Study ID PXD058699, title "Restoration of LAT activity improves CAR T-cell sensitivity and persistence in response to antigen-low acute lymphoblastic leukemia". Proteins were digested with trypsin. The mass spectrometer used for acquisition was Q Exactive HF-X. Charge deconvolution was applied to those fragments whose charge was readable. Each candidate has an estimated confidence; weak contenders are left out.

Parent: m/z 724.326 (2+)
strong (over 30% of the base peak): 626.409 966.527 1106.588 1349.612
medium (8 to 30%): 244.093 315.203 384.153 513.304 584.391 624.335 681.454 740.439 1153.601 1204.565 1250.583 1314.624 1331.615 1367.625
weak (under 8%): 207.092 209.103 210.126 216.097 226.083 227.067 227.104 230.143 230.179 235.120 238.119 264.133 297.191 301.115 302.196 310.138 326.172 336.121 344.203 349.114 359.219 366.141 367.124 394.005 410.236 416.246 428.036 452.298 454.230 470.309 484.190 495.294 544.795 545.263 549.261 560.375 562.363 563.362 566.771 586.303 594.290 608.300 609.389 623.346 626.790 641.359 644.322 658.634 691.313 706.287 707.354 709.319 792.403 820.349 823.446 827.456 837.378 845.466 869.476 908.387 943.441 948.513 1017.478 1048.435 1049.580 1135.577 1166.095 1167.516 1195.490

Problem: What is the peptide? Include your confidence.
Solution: DQGT[Phospho]PEVQPTPAK (99%)

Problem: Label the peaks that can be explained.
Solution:
* 315.203 = y3
* 513.304 = y5
* 641.359 = y6
* 740.439 = y7
* 869.476 = y8
* 966.527 = y9
* 1204.565 = y11
* 244.093 = b2
* 301.115 = b3
* 297.191 = y3-18
* 495.294 = y5-18
* 623.346 = y6-18
* 624.335 = y6-17
* 948.513 = y9-18
* 1106.588 = y11-98
* 226.083 = b2-18
* 227.067 = b2-17
* 384.153 = b4-98
* 709.319 = b7-98
* 837.378 = b8-98
* 216.097 = a2
* 227.104 = int. PE
* 326.172 = int. PEV
* 454.230 = int. PEVQ

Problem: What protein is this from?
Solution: ATP-dependent DNA helicase Q5 (RECQL5, O94762), residues 836 to 848.

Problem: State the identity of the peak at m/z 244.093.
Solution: m/z: 244.093 | Ion: b2 | Description: the first 2 residues (DQ), charge 1+

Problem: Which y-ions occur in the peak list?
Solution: y3, y5, y6, y7, y8, y9 and y11.